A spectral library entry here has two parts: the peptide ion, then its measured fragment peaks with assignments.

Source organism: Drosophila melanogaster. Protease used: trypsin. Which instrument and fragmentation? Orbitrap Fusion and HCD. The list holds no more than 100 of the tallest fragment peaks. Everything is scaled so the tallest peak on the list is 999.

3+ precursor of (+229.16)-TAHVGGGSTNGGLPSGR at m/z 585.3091
- 1662.642; 21
- 1225.603; 30 "b12"
- 1215.603; 32 "y14"
- 1116.536; 278 "y13"
- 1099.503; 79 "y13-NH3"
- 1098.530; 30 "y13-H2O"
- 1081.506; 20
- 1059.517; 119 "y12"
- 1042.491; 18 "y12-NH3"
- 1002.499; 80 "y11"
- 984.478; 18 "y11-H2O"
- 945.475; 63 "y10"
- 910.439; 21
- 868.487; 26
- 858.440; 94 "y9"
- 841.418; 26 "y9-NH3"
- 840.429; 20 "y9-H2O"
- 809.447; 55 "b7"
- 768.363; 37
- 757.393; 234 "y8"
- 752.424; 44 "b6"
- 740.369; 52 "y8-NH3"
- 723.340; 40
- 695.402; 66 "b5"
- 688.110; 19
- 653.335; 29
- 647.342; 19
- 643.351; 366 "y7"
- 638.380; 106 "b4"
- 613.310; 34 "b12^2"
- 610.384; 28 "a4"
- 590.798; 25
- 539.313; 999 "b3"
- 538.311; 32
- 529.310; 49 "y5"
- 512.283; 21 "y5-NH3"
- 511.319; 284 "a3"
- 490.260; 62 "b9-H2O^2"
- 485.267; 23
- 481.256; 48
- 448.743; 64 "b8^2"
- 439.737; 125 "b8-H2O^2"
- 434.745; 71
- 434.179; 22
- 420.265; 19
- 416.225; 475 "y4"
- 405.226; 167 "b7^2"
- 402.254; 930 "b2"
- 401.251; 21
- 399.198; 267 "y4-NH3"
- 398.214; 29 "y4-H2O"
- 391.228; 22
- 384.244; 19 "b2-H2O"
- 382.173; 18
- 381.187; 28
- 380.910; 17
- 380.204; 21
- 376.716; 141 "b6^2"
- 376.276; 18
- 374.259; 135 "a2"
- 358.228; 32
- 356.192; 81
- 348.205; 129 "b5^2"
- 331.217; 151 "b1"
- 330.234; 29
- 319.694; 96 "b4^2"
- 319.172; 71 "y3"
- 305.697; 51
- 303.222; 25 "a1"
- 302.146; 37 "y3-NH3"
- 285.119; 37
- 279.760; 17
- 273.972; 18
- 271.140; 21 "internal VGGG"
- 270.160; 722 "b3^2"
- 268.539; 17
- 267.108; 29
- 259.139; 70
- 256.162; 370
- 232.140; 42 "y2"
- 230.170; 83 "tag ion"
- 229.093; 35 "internal NGG"
- 227.960; 58
- 224.102; 33
- 215.114; 40 "y2-NH3"
- 210.087; 26
- 209.139; 27
- 208.616; 62 "y4^2"
- 185.092; 54 "internal PS"
- 176.629; 17
- 175.118; 113 "y1"
- 172.072; 32 "internal NG"
- 171.076; 53
- 158.092; 52 "y1-NH3"
- 157.097; 54 "internal VG"
- 143.081; 19
- 141.066; 19
- 125.071; 21
- 112.087; 25 "imm R-NH3"
- 110.071; 767 "imm H"
Probability correct: 99%

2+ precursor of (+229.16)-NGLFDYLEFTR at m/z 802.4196
- 1449.712; 251
- 1448.715; 172
- 1445.704; 397
- 1431.691; 67
- 1428.680; 110
- 1427.692; 18
- 1411.668; 16
- 1402.680; 16
- 1374.667; 123
- 1357.641; 53
- 1340.610; 18
- 1328.670; 26 "b9"
- 1260.625; 194 "y10"
- 1203.602; 49 "y9"
- 1181.603; 208 "b8"
- 1164.574; 17 "b8-NH3"
- 1153.609; 45 "a8"
- 1090.519; 138 "y8"
- 1052.561; 186 "b7"
- 1035.539; 15 "b7-NH3"
- 1024.565; 46 "a7"
- 943.451; 115 "y7"
- 939.477; 452 "b6"
- 926.426; 29 "y7-NH3"
- 922.450; 35 "b6-NH3"
- 911.482; 88 "a6"
- 908.413; 16
- 838.405; 19
- 828.424; 824 "y6"
- 811.398; 35 "y6-NH3"
- 810.413; 31 "y6-H2O"
- 793.906; 80 "p-NH3^2"
- 793.418; 25 "p-H2O^2"
- 784.397; 36
- 780.403; 22
- 776.413; 999 "b5"
- 759.386; 68 "b5-NH3"
- 758.403; 15 "b5-H2O"
- 704.428; 33
- 678.414; 16
- 668.292; 18
- 665.361; 67 "y5"
- 661.387; 107 "b4"
- 644.361; 15 "b4-NH3"
- 633.391; 43 "a4"
- 596.271; 22
- 552.277; 53 "y4"
- 535.250; 33 "y4-NH3"
- 521.223; 16 "internal DYLE"
- 514.318; 291 "b3"
- 499.229; 17
- 486.323; 178 "a3"
- 469.297; 22
- 433.207; 22 "internal GLFD"
- 426.166; 56 "internal FDY"
- 423.235; 257 "y3"
- 406.211; 94 "y3-NH3"
- 401.234; 215 "b2"
- 392.182; 22 "internal DYL"
- 388.710; 18
- 388.198; 28
- 376.186; 21 "internal LFD"
- 373.239; 48 "a2"
- 360.155; 29
- 344.213; 186 "b1"
- 316.218; 90 "a1"
- 285.155; 22
- 279.097; 32 "internal DY"
- 277.154; 58 "internal YL"
- 277.118; 24 "internal EF"
- 276.166; 75 "y2"
- 263.102; 70 "internal FD"
- 259.140; 178 "y2-NH3"
- 259.108; 16 "internal EF-H2O"
- 251.102; 20 "internal DY-CO"
- 249.159; 61 "internal YL-CO"
- 249.123; 90 "internal FT"
- 247.196; 38
- 243.134; 58 "internal LE"
- 241.129; 33
- 231.112; 24 "internal FT-H2O"
- 230.170; 399 "tag ion"
- 221.128; 50 "internal FT-CO"
- 216.134; 23
- 215.139; 20 "internal LE-CO"
- 188.159; 75
- 186.153; 39
- 176.160; 51
- 175.119; 449 "y1"
- 173.149; 37
- 172.071; 17
- 171.113; 16 "internal GL"
- 158.092; 142 "y1-NH3"
- 157.108; 19 "y1-H2O"
- 144.077; 45
- 136.076; 360 "imm Y"
- 120.081; 335 "imm F"
- 116.071; 60
- 115.086; 39
- 112.087; 66 "imm R-NH3"
Probability correct: 99%

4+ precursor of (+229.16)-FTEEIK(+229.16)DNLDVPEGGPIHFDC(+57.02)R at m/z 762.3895
- 2608.909; 50
- 2252.134; 44
- 2203.626; 42
- 2168.533; 50
- 1618.043; 43
- 1506.762; 47
- 1491.673; 52
- 1284.577; 151 "y11"
- 1187.524; 61 "y10"
- 1082.714; 44
- 1058.481; 115 "y9"
- 887.524; 52
- 886.516; 49
- 881.984; 56 "b11^2"
- 867.989; 48
- 832.450; 999 "b10^2"
- 831.953; 73
- 815.446; 58
- 736.372; 152 "b4"
- 734.430; 62
- 734.303; 180 "y5"
- 720.688; 54
- 718.395; 150 "b8^2"
- 712.460; 42
- 704.401; 48
- 661.373; 172 "b7^2"
- 642.792; 66 "y11^2"
- 621.342; 54
- 607.330; 89 "b3"
- 603.857; 86 "b6^2"
- 597.244; 135 "y4"
- 536.981; 40
- 450.177; 40 "y3"
- 400.160; 52 "internal HFD"
- 398.310; 41
- 367.654; 116 "y5^2"
- 335.149; 408 "y2"
- 293.430; 45
- 271.577; 41
- 256.243; 45
- 230.170; 281 "tag ion"
- 227.957; 146
- 227.102; 71 "internal PE"
- 213.069; 44
- 212.102; 48 "internal GGP"
- 209.835; 42
- 199.107; 49 "internal PE-CO"
- 191.061; 39
- 175.119; 48 "y1"
- 171.816; 41
- 170.994; 44
- 170.840; 40
- 142.230; 42
- 140.442; 41
- 140.149; 46
- 120.081; 55 "imm F"
- 112.087; 38 "imm R-NH3"
- 110.301; 55
- 110.071; 300 "imm H"
Probability correct: 99%

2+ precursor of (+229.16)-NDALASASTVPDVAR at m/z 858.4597
- 1561.794; 228
- 1560.798; 147
- 1557.785; 446
- 1543.764; 37
- 1542.791; 33
- 1540.763; 80
- 1539.775; 35
- 1486.747; 144
- 1371.697; 108 "b12"
- 1354.688; 34
- 1257.678; 476 "y13"
- 1239.669; 44 "y13-H2O"
- 1186.642; 165 "y12"
- 1159.615; 114 "b10"
- 1141.598; 134 "b10-H2O"
- 1131.623; 56 "a10"
- 1100.536; 27
- 1095.642; 32
- 1073.557; 424 "y11"
- 1060.549; 176 "b9"
- 1042.533; 241 "b9-H2O"
- 1034.734; 31
- 1002.521; 280 "y10"
- 959.499; 190 "b8"
- 941.492; 69 "b8-H2O"
- 938.553; 30
- 915.489; 113 "y9"
- 872.465; 155 "b7"
- 854.454; 61 "b7-H2O"
- 849.455; 105 "p-H2O^2"
- 844.454; 123 "y8"
- 836.452; 79
- 830.454; 51
- 826.438; 28 "y8-H2O"
- 801.431; 224 "b6"
- 783.423; 120 "b6-H2O"
- 773.436; 43 "a6"
- 757.419; 56 "y7"
- 744.408; 53
- 714.398; 329 "b5"
- 686.400; 31 "a5"
- 656.372; 77 "y6"
- 644.347; 37
- 643.361; 467 "b4"
- 639.346; 31 "y6-NH3"
- 630.331; 29
- 615.367; 206 "a4"
- 557.336; 35
- 557.304; 322 "y5"
- 540.277; 183 "y5-NH3"
- 530.277; 517 "b3"
- 512.765; 27
- 502.283; 46 "a3"
- 499.251; 47
- 497.273; 36
- 481.239; 27
- 471.247; 38
- 460.249; 38 "y4"
- 459.240; 899 "b2"
- 443.225; 46 "y4-NH3"
- 427.733; 71
- 401.219; 49
- 392.214; 72
- 387.255; 119
- 383.193; 69 "internal PDVA"
- 382.210; 26
- 376.276; 91
- 362.223; 61
- 361.239; 37
- 357.703; 51
- 345.224; 999 "y3"
- 344.213; 172 "b1"
- 328.198; 92 "y3-NH3"
- 316.218; 93 "a1"
- 312.155; 219 "internal VPD"
- 311.135; 36
- 300.154; 35 "internal DAL"
- 284.160; 42
- 273.211; 30
- 246.156; 72 "y2"
- 240.133; 35
- 230.170; 571 "tag ion"
- 229.129; 95 "y2-NH3"
- 227.956; 62
- 213.087; 234 "internal PD"
- 188.160; 72
- 186.152; 60
- 176.160; 70
- 175.119; 737 "y1"
- 173.149; 35
- 171.076; 45
- 158.092; 137 "y1-NH3"
- 143.118; 41
- 141.102; 32
- 136.076; 35
- 120.081; 31
- 116.070; 56
- 115.087; 69
- 112.087; 72 "imm R-NH3"
- 110.071; 58
Probability correct: 99%

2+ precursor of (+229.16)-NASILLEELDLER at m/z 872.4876
- 1588.839; 118
- 1585.841; 184
- 1514.805; 41
- 1400.755; 68 "y12"
- 1329.720; 78 "y11"
- 1327.728; 66 "b10"
- 1129.606; 82 "y9"
- 1099.625; 46 "b8"
- 1077.547; 128
- 1076.545; 93
- 1075.543; 49
- 1016.523; 68 "y8"
- 994.503; 39
- 988.519; 37
- 970.576; 67 "b7"
- 965.518; 39
- 948.488; 97
- 947.485; 81
- 904.427; 78
- 903.441; 47 "y7"
- 863.974; 56 "p-NH3^2"
- 841.534; 101 "b6"
- 803.434; 70
- 801.419; 237
- 800.415; 205
- 775.387; 74
- 773.422; 110
- 771.462; 291
- 770.458; 35
- 757.431; 75
- 743.468; 128
- 728.450; 228 "b5"
- 704.351; 71
- 687.331; 220
- 658.379; 999
- 657.377; 380
- 645.353; 44 "y5"
- 616.297; 86
- 615.365; 116 "b4"
- 587.373; 46 "a4"
- 573.308; 61
- 534.345; 59
- 532.271; 53 "y4"
- 502.282; 184 "b3"
- 474.287; 36 "a3"
- 473.327; 41
- 471.312; 49
- 433.296; 51
- 417.245; 284 "y3"
- 415.249; 58 "b2"
- 414.291; 40
- 390.200; 115
- 376.275; 135
- 347.167; 42
- 344.212; 103 "b1"
- 343.253; 141
- 332.160; 69
- 327.129; 48
- 316.219; 41 "a1"
- 315.259; 48
- 314.149; 106
- 298.139; 48
- 276.134; 71
- 261.159; 42
- 259.092; 36
- 244.092; 53
- 243.134; 78
- 240.097; 39
- 233.165; 47
- 230.169; 586 "tag ion"
- 229.118; 62
- 227.966; 76
- 227.955; 39
- 227.102; 155
- 223.074; 157
- 219.149; 47
- 215.139; 56
- 201.123; 66
- 199.107; 102
- 197.128; 58
- 188.159; 46
- 186.124; 74
- 185.092; 50
- 183.149; 49
- 176.159; 54
- 175.119; 367 "y1"
- 173.149; 57
- 169.134; 36
- 167.081; 88
- 166.053; 123
- 159.091; 91
- 159.076; 170
- 158.092; 45 "y1-NH3"
- 157.097; 41
- 143.118; 63
- 136.075; 147
- 120.081; 505
- 116.070; 45
- 112.087; 50 "imm R-NH3"
- 110.071; 107
Probability correct: 99%